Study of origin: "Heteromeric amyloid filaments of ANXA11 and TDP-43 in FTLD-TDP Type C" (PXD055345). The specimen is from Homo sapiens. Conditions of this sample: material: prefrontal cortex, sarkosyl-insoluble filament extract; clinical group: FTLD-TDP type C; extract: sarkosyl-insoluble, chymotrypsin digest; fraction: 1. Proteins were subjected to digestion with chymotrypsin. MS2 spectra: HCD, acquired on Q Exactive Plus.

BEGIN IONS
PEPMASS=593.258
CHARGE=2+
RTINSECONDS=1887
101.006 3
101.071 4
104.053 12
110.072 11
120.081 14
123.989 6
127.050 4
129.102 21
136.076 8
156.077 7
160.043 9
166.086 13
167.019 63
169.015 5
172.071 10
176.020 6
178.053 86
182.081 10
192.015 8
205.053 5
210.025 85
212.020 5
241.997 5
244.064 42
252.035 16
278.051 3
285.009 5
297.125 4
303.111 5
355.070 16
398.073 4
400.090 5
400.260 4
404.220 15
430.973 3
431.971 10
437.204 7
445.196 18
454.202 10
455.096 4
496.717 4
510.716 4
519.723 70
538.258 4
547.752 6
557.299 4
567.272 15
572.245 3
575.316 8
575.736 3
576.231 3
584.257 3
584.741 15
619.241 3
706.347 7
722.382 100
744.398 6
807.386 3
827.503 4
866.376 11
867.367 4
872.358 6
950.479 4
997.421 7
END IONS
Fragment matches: 166.086 [y1+], 297.125 [y2+], 567.272 [y5+], 172.071 [b2+], 303.111 [b3+], 619.241 [b5+], 445.196 [b8++], 510.716 [b9++], 706.347 [y6-NH3+], 866.376 [y7-NH3+], 997.421 [y8-NH3+], 872.358 [b8-NH3+], 584.741 [parent-NH3++], 104.053 [Imm-M], 120.081 [Imm-F]
Peptide: GNMC(+57.02)RGGRMF
Match confidence: very high, 99%
Modified residues: carbamidomethylation on C4
Elemental formula: C46H76N18O13S3
Intensity explained: 17%
Bond coverage: 5 of 9
Source protein: Large ribosomal subunit protein uL4 (RPL4, P36578)
Residues: 93-102
Protein's organism: Homo sapiens